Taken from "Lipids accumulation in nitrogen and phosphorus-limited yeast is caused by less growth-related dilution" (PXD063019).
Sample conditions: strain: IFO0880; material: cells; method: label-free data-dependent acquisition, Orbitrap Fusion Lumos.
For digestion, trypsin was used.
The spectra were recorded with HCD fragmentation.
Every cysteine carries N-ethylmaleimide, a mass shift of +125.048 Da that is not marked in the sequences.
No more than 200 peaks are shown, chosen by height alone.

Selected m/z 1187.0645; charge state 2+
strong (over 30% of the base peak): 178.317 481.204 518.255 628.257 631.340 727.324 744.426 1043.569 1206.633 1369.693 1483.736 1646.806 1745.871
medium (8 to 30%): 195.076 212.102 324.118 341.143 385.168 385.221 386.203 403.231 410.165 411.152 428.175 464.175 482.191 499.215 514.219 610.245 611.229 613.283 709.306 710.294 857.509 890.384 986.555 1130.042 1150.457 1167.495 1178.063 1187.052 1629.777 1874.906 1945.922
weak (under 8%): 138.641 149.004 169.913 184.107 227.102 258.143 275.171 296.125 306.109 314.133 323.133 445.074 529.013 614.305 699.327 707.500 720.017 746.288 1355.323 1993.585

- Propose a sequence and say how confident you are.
  NPESAEVYNYYGELLLDQQK
Estimated confidence: near certain

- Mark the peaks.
  184.11: a2, 195.08: b2-NH3, 212.10: b2, 227.10: internal PE, 258.14: y2-NH3, 275.17: y2, 296.13: internal PES-H2O, 314.13: internal PES, 323.13: b3-H2O, 324.12: b3-NH3, 341.14: b3, 385.17: internal PESA, 385.22: y3-H2O, 386.20: y3-NH3, 403.23: y3, 410.17: b4-H2O, 411.15: b4-NH3, 428.18: b4, 481.20: b5-H2O, 482.19: b5-NH3, 499.22: b5, 518.26: y4, 610.25: b6-H2O, 611.23: b6-NH3, 613.28: internal PESAEV, 614.31: y5-NH3, 628.26: b6, 631.34: y5, 699.33: a7, 709.31: b7-H2O, 710.29: b7-NH3, 727.32: b7, 744.43: y6, 857.51: y7, 890.38: b8, 986.56: y8, 1043.57: y9, 1130.04: y19^2, 1150.46: b10-NH3, 1167.50: b10, 1178.06: precursor-H2O^2, 1206.63: y10, 1369.69: y11, 1483.74: y12, 1629.78: y13-NH3, 1646.81: y13, 1745.87: y14, 1874.91: y15, 1945.92: y16

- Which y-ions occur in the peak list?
  y2, y3, y4, y5, y6, y7, y8, y9, y10, y11, y12, y13, y14, y15, y16 and y19.

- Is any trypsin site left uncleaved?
  None were missed.

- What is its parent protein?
  BY PROTMAP: gi|342321232|gb|EGU13166.1| ADP/ATP carrier receptor [Rhodotorula glutinis ATCC 204091] (FGENESH: predicted gene_9.508, A0A0K3CQ54, Rhodotorula toruloides), residues 449 to 468 (shared; other genes: 2).

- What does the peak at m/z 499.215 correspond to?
  That's b5 at m/z 499.215, in other words the first 5 residues (NPESA), charge 1+.